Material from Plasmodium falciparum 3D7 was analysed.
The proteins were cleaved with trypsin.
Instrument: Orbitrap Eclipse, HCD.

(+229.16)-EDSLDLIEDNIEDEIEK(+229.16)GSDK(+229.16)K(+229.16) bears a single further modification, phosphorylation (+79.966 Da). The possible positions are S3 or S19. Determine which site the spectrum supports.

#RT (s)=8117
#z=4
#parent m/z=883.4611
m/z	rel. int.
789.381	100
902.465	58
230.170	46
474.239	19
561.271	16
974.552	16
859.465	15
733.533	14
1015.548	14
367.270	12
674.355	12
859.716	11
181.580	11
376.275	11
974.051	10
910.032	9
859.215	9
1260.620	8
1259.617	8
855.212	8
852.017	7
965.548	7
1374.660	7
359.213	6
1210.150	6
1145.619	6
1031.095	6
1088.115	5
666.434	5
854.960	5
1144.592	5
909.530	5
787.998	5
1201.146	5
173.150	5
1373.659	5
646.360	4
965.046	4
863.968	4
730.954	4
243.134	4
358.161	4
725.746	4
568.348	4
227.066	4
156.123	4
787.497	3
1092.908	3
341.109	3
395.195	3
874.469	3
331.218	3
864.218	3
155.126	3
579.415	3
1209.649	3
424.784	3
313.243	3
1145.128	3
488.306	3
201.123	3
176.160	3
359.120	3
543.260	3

Checked against b3 at 561.271, b5 at 789.381 and b6 at 902.465: S19 fits, no fit for S3. site: S19 | peptide: (+229.16)-EDSLDLIEDNIEDEIEK(+229.16)GS(+79.97)DK(+229.16)K(+229.16).

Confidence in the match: almost certain, 99%
Assigned peaks:
- y1, 376.275
- y2, 733.533
- y2++, 367.270
- y3++, 424.784
- b1, 359.213
- b2, 474.239
- b3, 561.271
- b4, 674.355
- b5, 789.381
- b6, 902.465
- b7, 1015.548
- b8, 1144.592
- b9, 1259.617
- b10, 1373.659
- y6-H3PO4++, 666.434
- y7-H3PO4++, 730.954
- y8-H3PO4++, 787.497
- y9-H3PO4++, 852.017
- y10-H3PO4++, 909.530
- y11-H3PO4++, 974.051
- y14-H3PO4++, 1145.128
- y15-H3PO4++, 1209.649
- b3-H2O, 543.260
- a1, 331.218
- a4, 646.360
- a6, 874.469
- internal-SL, 201.123
- internal-IE, 243.134
- internal-EDN-H2O, 341.109
- internal-IED, 358.161
- internal-EDN, 359.120
- intact tag, 230.170
- y8-H3PO4++ iso1, 787.998
- y10-H3PO4++ iso1, 910.032
- y11-H3PO4++ iso1, 974.552
- y15-H3PO4++ iso1, 1210.150
- b9 iso1, 1260.620
- b10 iso1, 1374.660